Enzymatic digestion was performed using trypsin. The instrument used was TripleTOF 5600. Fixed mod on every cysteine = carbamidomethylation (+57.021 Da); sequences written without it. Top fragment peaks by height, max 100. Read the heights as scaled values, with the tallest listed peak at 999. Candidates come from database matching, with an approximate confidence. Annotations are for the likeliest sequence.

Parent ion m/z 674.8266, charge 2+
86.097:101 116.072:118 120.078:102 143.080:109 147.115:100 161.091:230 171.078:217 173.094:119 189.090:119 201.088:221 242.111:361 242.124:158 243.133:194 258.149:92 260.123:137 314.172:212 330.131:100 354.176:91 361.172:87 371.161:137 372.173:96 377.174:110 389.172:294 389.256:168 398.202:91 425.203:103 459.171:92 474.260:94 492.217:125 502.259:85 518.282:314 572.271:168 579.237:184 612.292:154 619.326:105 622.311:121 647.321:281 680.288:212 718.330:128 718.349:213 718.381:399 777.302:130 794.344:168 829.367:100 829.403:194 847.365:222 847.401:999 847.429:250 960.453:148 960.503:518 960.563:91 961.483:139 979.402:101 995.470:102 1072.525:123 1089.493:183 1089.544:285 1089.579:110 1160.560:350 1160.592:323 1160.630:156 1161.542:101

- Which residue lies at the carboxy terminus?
  Residue: lysine (K).

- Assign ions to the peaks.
  147.115 y1 | 518.282 y4 | 647.321 y5 | 718.349 y6 | 847.401 y7 | 960.503 y8 | 1089.544 y9 | 1160.560 y10 | 189.090 b2 | 260.123 b3 | 389.172 b4 | 502.259 b5 | 258.149 y2-H2O | 829.403 y7-H2O | 1072.525 y9-NH3 | 572.271 y10-NH3^2 | 622.311 y11-H2O^2 | 171.078 b2-H2O | 242.111 b3-H2O | 371.161 b4-H2O | 161.091 a2 | 361.172 a4 | 474.260 a5 | 173.094 internal TA | 201.088 internal AE | 243.133 internal EL | 314.172 internal AEL | 330.131 internal EAE | 86.097 imm. L/I

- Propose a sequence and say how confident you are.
  STAELEAEELEK (0.99)

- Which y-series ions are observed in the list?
  y1, y4, y5, y6, y7, y8, y9 and y10.